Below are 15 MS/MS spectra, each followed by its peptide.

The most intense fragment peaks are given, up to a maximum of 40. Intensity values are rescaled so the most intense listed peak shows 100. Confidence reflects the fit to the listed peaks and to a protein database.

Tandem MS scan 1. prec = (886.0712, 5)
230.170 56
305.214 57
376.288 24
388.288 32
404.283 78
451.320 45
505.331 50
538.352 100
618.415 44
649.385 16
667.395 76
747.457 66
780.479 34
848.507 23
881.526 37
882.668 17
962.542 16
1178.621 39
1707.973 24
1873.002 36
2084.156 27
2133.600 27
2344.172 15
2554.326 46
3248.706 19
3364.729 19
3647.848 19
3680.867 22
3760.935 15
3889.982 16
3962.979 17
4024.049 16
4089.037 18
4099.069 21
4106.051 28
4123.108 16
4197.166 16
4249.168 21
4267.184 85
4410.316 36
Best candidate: [+304.2071]-VTLETNTDC[+45.9877]LK[+304.2071]PEEDRNK[+304.2071]ENQETLESK[+304.2071] (very likely, 90%)
What each peak is:
- tag ion, 305.21
- a1, 376.29
- b1, 404.28
- y1, 451.32
- b2, 505.33
- y2, 538.35
- b3, 618.42
- y3-H2O, 649.39
- y3, 667.40
- b4, 747.46
- y4, 780.48
- b5, 848.51
- y5, 881.53
- parent-NH3^5, 882.67
- b6, 962.54
- b8, 1178.62
- b11, 1873.00
- y12, 2084.16
- y16, 2554.33
- y19, 3248.71

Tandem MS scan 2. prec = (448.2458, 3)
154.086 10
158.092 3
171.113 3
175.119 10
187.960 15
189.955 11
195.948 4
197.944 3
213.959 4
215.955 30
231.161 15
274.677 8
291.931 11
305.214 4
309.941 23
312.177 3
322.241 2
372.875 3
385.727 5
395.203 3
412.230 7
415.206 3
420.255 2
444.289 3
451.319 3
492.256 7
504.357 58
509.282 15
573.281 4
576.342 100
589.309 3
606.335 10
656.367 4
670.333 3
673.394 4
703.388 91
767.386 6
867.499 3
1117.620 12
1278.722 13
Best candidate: [TMTpro]-RDPPPPGM[Oxidation]R (near certain, 99%)
What each peak is:
- y1-NH3, 158.09
- y1, 175.12
- b1++, 231.16
- tag ion, 305.21
- b4++, 385.73
- y4-CH4SO, 412.23
- y5-CH4SO, 509.28
- y5, 573.28
- b2, 576.34
- y6-CH4SO, 606.34
- b3-NH3, 656.37
- y6, 670.33
- b3, 673.39
- y7-CH4SO, 703.39
- y7, 767.39
- b5, 867.50

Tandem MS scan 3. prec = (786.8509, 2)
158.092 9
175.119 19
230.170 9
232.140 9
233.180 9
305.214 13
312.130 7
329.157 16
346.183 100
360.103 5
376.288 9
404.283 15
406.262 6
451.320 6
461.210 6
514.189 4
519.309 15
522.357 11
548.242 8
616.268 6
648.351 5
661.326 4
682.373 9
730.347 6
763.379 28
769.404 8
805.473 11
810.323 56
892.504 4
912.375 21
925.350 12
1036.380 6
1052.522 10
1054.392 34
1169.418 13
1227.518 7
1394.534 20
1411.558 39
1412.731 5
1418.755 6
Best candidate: [+304.2071]-VDEDC[+45.9877]ISDNGR (very likely, 90%)
What each peak is:
- y1-NH3, 158.09
- y1, 175.12
- y2, 232.14
- tag ion, 305.21
- y3-NH3, 329.16
- y3, 346.18
- int. DED, 360.10
- a1, 376.29
- b1, 404.28
- y4, 461.21
- b2, 519.31
- y5, 548.24
- b3, 648.35
- y6, 661.33
- b4, 763.38
- y7, 810.32
- b5, 912.38
- y8, 925.35
- y9-H2O, 1036.38
- y9, 1054.39
- y10, 1169.42
- b8, 1227.52

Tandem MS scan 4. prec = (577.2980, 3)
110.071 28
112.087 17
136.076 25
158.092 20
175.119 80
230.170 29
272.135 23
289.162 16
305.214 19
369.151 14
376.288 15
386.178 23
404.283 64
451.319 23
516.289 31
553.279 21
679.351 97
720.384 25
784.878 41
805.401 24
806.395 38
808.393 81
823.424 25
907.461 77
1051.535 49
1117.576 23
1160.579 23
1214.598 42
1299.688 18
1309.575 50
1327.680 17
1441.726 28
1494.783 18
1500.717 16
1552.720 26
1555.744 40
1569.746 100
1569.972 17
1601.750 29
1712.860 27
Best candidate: [+304.2071]-VC[+45.9877]NRVEYLNNR (very likely, 90%)
What each peak is:
- R-NH3 immonium, 112.09
- Y immonium, 136.08
- y1-NH3, 158.09
- y1, 175.12
- y2-NH3, 272.14
- y2, 289.16
- tag ion, 305.21
- a1, 376.29
- y3-NH3, 386.18
- b1, 404.28
- y4, 516.29
- b2, 553.28
- y5, 679.35
- b4-NH3, 806.40
- y6, 808.39
- b4, 823.42
- y7, 907.46
- b6, 1051.54
- y9-NH3, 1160.58
- b7, 1214.60
- a8, 1299.69
- y10-NH3, 1309.58
- b8, 1327.68
- b9, 1441.73

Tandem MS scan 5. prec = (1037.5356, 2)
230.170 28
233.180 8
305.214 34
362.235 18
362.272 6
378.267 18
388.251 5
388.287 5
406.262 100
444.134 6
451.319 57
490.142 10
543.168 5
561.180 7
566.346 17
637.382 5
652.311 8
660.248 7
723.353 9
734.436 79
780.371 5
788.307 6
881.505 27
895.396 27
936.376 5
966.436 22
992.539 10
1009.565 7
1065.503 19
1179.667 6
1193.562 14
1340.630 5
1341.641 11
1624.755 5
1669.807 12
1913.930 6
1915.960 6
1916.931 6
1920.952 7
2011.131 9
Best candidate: [+304.2071]-TPC[+45.9877]AGDAVQFPADK[+304.2071] (very likely, 90%)
What each peak is:
- tag ion, 305.21
- a1, 378.27
- b1, 406.26
- y1, 451.32
- int. PC[+45.9877]AGD, 490.14
- int. PC[+45.9877]AGDA, 561.18
- y2, 566.35
- y3, 637.38
- b3, 652.31
- b4, 723.35
- y4, 734.44
- b5, 780.37
- y5, 881.51
- b6, 895.40
- b7, 966.44
- y6-NH3, 992.54
- y6, 1009.57
- b8, 1065.50
- y8, 1179.67
- b9, 1193.56
- b10, 1340.63

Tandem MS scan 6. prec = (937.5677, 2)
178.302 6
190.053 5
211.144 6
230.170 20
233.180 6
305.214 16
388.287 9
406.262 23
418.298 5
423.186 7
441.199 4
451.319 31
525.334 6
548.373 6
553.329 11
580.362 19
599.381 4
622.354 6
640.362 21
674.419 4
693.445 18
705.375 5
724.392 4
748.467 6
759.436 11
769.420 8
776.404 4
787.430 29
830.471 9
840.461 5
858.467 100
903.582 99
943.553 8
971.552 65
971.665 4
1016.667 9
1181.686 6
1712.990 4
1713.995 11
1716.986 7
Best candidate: [TMTpro]-TFSFAIPLIEK[TMTpro] (near certain, 99%)
What each peak is:
- int. IP, 211.14
- tag ion, 305.21
- b1, 406.26
- y1, 451.32
- a2, 525.33
- b2, 553.33
- y2, 580.36
- b3-H2O, 622.35
- b3, 640.36
- y3, 693.45
- a4, 759.44
- b4-H2O, 769.42
- b4, 787.43
- a5, 830.47
- b5-H2O, 840.46
- b5, 858.47
- y5, 903.58
- a6, 943.55
- b6, 971.55
- y6, 1016.67
- b8, 1181.69

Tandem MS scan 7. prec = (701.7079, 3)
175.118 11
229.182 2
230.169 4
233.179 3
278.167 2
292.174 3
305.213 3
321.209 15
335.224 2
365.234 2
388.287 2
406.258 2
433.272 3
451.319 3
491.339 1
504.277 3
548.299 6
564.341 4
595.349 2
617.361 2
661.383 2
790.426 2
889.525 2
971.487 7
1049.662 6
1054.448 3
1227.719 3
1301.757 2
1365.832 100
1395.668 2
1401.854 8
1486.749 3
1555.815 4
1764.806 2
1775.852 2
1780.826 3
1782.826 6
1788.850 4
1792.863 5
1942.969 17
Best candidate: [+304.2071]-QDLEC[+45.9877]DK[+304.2071]ISLER (very likely, 90%)
What each peak is:
- y1, 175.12
- tag ion, 305.21
- b1, 433.27
- y4, 504.28
- b2, 548.30
- y5, 617.36
- b3, 661.38
- b4, 790.43
- y6, 1049.66
- b6, 1054.45
- b7, 1486.75
- y10, 1555.82

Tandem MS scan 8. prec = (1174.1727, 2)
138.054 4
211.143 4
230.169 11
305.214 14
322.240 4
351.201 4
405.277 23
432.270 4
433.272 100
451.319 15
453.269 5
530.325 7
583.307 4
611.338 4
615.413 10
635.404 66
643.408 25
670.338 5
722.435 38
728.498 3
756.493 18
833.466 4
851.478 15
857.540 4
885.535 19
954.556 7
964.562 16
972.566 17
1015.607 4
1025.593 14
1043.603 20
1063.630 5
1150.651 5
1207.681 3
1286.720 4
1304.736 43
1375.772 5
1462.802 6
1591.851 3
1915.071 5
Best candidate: [TMTpro]-QPLLESAPGSVLESPSK[TMTpro] (near certain, 99%)
What each peak is:
- int. PL, 211.14
- tag ion, 305.21
- a1, 405.28
- b1, 433.27
- y1, 451.32
- int. PLLE, 453.27
- b2, 530.33
- int. PGSVLE, 583.31
- int. PLLESA, 611.34
- a3, 615.41
- y3, 635.40
- b3, 643.41
- y4, 722.44
- a4, 728.50
- b4, 756.49
- y5-H2O, 833.47
- y5, 851.48
- a5, 857.54
- b5, 885.54
- b6-H2O, 954.56
- y6, 964.56
- b6, 972.57
- a7, 1015.61
- b7-H2O, 1025.59
- b7, 1043.60
- y7, 1063.63
- y9, 1207.68
- y10-H2O, 1286.72
- y10, 1304.74
- y11, 1375.77
- y12, 1462.80
- y13, 1591.85
- y16, 1915.07

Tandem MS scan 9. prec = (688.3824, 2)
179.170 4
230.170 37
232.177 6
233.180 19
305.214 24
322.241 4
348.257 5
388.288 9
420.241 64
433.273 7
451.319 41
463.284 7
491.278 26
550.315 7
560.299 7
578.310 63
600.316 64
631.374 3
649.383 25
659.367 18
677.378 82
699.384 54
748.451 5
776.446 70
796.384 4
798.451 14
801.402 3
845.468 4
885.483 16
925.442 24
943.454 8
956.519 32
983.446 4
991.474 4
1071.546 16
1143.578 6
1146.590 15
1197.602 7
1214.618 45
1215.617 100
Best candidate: [+304.2071]-DASVVC[+45.9877]K[+304.2071] (very likely, 90%)
What each peak is:
- tag ion, 305.21
- b1, 420.24
- y1, 451.32
- a2, 463.28
- b2, 491.28
- a3, 550.32
- b3-H2O, 560.30
- b3, 578.31
- y2, 600.32
- a4, 649.38
- b4-H2O, 659.37
- b4, 677.38
- y3, 699.38
- a5, 748.45
- b5, 776.45
- y4, 798.45
- y5, 885.48
- b6, 925.44
- y6, 956.52

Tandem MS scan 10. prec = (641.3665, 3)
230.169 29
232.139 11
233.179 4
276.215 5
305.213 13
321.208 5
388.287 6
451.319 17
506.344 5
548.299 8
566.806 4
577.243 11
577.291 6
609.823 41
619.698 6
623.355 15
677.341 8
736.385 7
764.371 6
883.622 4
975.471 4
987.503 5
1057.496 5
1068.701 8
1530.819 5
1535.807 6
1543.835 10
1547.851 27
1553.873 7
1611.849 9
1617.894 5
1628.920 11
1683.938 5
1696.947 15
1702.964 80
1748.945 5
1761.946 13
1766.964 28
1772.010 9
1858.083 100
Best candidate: [TMTpro]-NEESM[Oxidation]QK[TMTpro]K[TMTpro] (very likely, 90%)
What each peak is:
- tag ion, 305.21
- y1, 451.32
- y3++, 506.34
- b2, 548.30
- b3, 677.34
- b7++, 736.39
- b4, 764.37
- y2, 883.62
- b6-CH4SO, 975.47

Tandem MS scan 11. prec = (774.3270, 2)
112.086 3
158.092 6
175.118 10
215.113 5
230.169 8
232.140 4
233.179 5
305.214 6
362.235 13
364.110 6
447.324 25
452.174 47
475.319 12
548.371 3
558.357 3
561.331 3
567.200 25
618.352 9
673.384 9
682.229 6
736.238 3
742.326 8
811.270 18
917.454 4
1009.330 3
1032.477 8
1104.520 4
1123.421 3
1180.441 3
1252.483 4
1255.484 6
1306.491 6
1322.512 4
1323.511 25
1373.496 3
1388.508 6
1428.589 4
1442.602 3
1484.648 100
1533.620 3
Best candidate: [+304.2071]-GIM[+15.9949]DEDDAC[+45.9877]GR (very likely, 90%)
What each peak is:
- R-NH3 immonium, 112.09
- y1-NH3, 158.09
- y1, 175.12
- y2-NH3, 215.11
- y2, 232.14
- tag ion, 305.21
- b1, 362.24
- y3-NH3, 364.11
- a2, 447.32
- y4, 452.17
- b2, 475.32
- b3-CH4SO, 558.36
- y5, 567.20
- b4-CH4SO, 673.38
- y6, 682.23
- parent-CH4SO++, 742.33
- y7, 811.27
- b6-CH4SO, 917.45
- y9-CH4SO, 1009.33
- b7-CH4SO, 1032.48

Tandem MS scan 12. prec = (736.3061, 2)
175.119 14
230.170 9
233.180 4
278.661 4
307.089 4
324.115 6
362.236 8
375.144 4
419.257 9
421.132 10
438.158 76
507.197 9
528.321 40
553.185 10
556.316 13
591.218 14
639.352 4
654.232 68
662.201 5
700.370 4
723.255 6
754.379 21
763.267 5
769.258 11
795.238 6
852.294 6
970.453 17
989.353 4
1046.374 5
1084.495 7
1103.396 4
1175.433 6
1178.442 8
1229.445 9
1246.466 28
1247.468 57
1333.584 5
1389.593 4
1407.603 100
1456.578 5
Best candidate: [+304.2071]-GGHM[+15.9949]DTDNC[+45.9877]R (very likely, 90%)
What each peak is:
- y1, 175.12
- y2-NH3, 307.09
- y2, 324.12
- b1, 362.24
- b2, 419.26
- y3-NH3, 421.13
- y3, 438.16
- a3, 528.32
- y4, 553.19
- b3, 556.32
- b4-CH4SO, 639.35
- y5, 654.23
- b5-CH4SO, 754.38
- y6, 769.26
- y7-CH4SO, 852.29
- b7-CH4SO, 970.45
- y8-CH4SO, 989.35
- y9-CH4SO, 1046.37
- b8-CH4SO, 1084.50

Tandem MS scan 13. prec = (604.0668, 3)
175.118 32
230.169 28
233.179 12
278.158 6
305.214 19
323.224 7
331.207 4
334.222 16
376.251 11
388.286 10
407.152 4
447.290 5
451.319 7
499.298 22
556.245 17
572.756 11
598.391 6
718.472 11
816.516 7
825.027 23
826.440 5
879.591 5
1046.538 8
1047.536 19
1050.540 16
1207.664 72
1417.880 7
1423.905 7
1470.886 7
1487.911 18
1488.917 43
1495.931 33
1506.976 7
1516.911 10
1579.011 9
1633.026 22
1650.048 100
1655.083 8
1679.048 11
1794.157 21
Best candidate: [TMTpro]-AAK[TMTpro]K[TMTpro]PAGVR (very likely, 90%)
What each peak is:
- y1, 175.12
- tag ion, 305.21
- y3, 331.21
- b1, 376.25
- b2, 447.29
- y5, 499.30
- parent-NH3+++, 598.39
- b3, 879.59

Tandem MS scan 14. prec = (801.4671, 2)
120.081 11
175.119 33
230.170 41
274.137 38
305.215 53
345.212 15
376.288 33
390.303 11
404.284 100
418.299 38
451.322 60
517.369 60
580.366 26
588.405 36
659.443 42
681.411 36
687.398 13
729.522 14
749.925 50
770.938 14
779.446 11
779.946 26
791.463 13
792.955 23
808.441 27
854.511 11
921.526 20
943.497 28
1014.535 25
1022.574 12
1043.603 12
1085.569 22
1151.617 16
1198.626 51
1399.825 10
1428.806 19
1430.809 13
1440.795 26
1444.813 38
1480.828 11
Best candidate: [+304.2071]-VLAAC[+45.9877]LTEK[+304.2071] (very likely, 90%)
What each peak is:
- tag ion, 305.22
- a1, 376.29
- b1, 404.28
- y1, 451.32
- b2, 517.37
- y2, 580.37
- b3, 588.41
- b4, 659.44
- y3, 681.41
- parent-NH3++, 792.96
- b5, 808.44
- b6, 921.53
- y5, 943.50
- y6, 1014.54
- b7, 1022.57
- y7, 1085.57
- b8, 1151.62

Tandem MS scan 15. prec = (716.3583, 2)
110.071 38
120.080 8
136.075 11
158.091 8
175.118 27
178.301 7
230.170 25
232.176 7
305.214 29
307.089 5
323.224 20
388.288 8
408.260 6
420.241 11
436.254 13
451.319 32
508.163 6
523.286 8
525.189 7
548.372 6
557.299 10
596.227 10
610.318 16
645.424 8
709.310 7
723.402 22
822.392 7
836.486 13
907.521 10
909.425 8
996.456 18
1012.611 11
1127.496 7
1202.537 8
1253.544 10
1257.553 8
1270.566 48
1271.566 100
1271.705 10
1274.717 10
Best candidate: [+304.2071]-MSSILAGGSC[+45.9877]R (very likely, 90%)
What each peak is:
- y1-NH3, 158.09
- y1, 175.12
- tag ion, 305.21
- y2-NH3, 307.09
- a1, 408.26
- b1, 436.25
- y5-NH3, 508.16
- b2, 523.29
- y5, 525.19
- y6, 596.23
- b3, 610.32
- y7, 709.31
- b4, 723.40
- y8, 822.39
- b5, 836.49
- b6, 907.52
- y9, 909.43
- y10, 996.46

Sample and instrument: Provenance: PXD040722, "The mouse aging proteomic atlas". The sample comes from Mus musculus. The digesting enzyme was trypsin. Recorded on Orbitrap Fusion Lumos.